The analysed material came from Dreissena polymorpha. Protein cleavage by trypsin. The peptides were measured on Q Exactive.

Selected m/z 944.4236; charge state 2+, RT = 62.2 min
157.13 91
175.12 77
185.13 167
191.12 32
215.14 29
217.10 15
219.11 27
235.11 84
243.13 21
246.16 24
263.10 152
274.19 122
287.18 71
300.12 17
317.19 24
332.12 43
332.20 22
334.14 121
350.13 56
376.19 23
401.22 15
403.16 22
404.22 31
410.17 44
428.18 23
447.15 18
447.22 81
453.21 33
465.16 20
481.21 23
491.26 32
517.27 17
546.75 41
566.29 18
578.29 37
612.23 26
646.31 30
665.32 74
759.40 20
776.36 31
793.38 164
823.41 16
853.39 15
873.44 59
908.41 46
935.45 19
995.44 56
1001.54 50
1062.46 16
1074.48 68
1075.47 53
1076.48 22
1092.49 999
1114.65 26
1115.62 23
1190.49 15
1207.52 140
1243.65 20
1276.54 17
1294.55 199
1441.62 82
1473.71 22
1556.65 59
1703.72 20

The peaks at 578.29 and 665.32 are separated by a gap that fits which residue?
Between the peaks lies a gap of 87.03, matching serine (S), for which the residue mass is 87.03.

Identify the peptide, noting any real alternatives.
1. IAFDFSDPSDQSSSSAAR [0.99]

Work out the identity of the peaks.
* 175.12 = y1
* 246.16 = y2
* 317.19 = y3
* 404.22 = y4
* 491.26 = y5
* 578.29 = y6
* 665.32 = y7
* 793.38 = y8
* 908.41 = y9
* 995.44 = y10
* 1092.49 = y11
* 546.75 = y11^2+
* 1207.52 = y12
* 1294.55 = y13
* 1441.62 = y14
* 1556.65 = y15
* 1703.72 = y16
* 185.13 = b2
* 332.20 = b3
* 447.22 = b4
* 776.36 = y8-NH3
* 1074.48 = y11-H2O
* 1075.47 = y11-NH3
* 1190.49 = y12-NH3
* 1276.54 = y13-H2O
* 157.13 = a2
* 191.12 = AF-CO internal
* 217.10 = FS-H2O internal
* 219.11 = AF internal
* 235.11 = FS internal
* 263.10 = FD internal
* 300.12 = SDP internal
* 332.12 = DFS-H2O internal
* 334.14 = AFD internal
* 350.13 = DFS internal
* 410.17 = FDF internal
* 428.18 = PSDQ internal
* 465.16 = DFSD internal
* 481.21 = AFDF internal